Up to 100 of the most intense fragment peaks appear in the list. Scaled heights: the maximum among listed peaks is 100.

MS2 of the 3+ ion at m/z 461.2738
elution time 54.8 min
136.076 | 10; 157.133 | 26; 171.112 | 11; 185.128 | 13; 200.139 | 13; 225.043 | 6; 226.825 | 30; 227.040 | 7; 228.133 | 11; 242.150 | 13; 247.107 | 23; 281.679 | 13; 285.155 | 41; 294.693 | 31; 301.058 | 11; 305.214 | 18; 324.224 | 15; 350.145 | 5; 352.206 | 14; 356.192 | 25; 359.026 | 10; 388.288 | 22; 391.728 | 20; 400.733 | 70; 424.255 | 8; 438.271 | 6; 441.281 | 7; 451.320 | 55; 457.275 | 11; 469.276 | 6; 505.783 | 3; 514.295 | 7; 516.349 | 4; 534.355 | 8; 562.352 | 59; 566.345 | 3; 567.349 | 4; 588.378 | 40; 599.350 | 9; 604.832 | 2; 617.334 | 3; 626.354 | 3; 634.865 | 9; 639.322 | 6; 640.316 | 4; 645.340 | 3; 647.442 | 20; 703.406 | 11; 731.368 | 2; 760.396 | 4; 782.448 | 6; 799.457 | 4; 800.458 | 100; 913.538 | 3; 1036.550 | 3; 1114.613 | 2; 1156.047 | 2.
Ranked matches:
1. IAGINIPDHK[+304.2071] (secure)
Modifications: a TMTpro tag on K10
Molecular formula: C56[13C]7H105N15[15N]2O17
Calculated monoisotopic mass: 1380.8050 Da
Mass error: -3.9 ppm
Cleavages seen: 9 of 9
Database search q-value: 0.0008
Observed mass: 1380.800 Da
Order not fixed by the main ion series: none
Ions assigned: a2 (157.13) | internal GI (171.11) | b2 (185.13) | internal IN-28 (200.14) | internal IN (228.13) | b3 (242.15) | internal GIN (285.16) | y2^2 (294.69) | intact tag (305.21) | internal PDH (350.15) | y3^2 (352.21) | internal AGIN (356.19) | y4-18^2 (391.73) | y4^2 (400.73) | internal INIP (438.27) | a5 (441.28) | y1 (451.32) | y5^2 (457.28) | b5 (469.28) | y6-17^2 (505.78) | y6^2 (514.30) | y2 (588.38) | y8^2 (599.35) | y9-17^2 (626.35) | y9^2 (634.87) | y3 (703.41) | y4-18 (782.45) | y4 (800.46) | y5 (913.54)

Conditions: The sample was digested using trypsin. Recorded on Orbitrap Fusion Lumos.